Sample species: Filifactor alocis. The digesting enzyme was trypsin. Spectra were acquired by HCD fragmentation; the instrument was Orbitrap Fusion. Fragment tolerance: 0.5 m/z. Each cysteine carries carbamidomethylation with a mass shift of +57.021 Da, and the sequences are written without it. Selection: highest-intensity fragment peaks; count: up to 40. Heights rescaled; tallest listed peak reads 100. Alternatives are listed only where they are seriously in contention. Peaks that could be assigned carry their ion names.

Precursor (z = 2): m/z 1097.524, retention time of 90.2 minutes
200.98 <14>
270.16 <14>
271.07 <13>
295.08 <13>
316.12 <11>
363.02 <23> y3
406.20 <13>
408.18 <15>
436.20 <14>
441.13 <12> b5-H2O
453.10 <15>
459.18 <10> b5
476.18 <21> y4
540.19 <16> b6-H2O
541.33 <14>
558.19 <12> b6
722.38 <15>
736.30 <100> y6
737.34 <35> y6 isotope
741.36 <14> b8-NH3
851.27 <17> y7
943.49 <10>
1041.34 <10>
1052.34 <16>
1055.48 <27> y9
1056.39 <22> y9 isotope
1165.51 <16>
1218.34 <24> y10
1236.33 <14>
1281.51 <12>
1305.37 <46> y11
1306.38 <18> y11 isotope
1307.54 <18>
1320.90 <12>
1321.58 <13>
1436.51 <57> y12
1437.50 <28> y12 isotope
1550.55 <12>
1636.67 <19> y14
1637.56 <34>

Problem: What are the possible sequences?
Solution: GNVSTVSIMSYGFDPYLSEK (confidence 99%)

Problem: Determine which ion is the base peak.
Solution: m/z 736.30 is labelled y6, which refers to the last 6 residues (PYLSEK), charge 1+.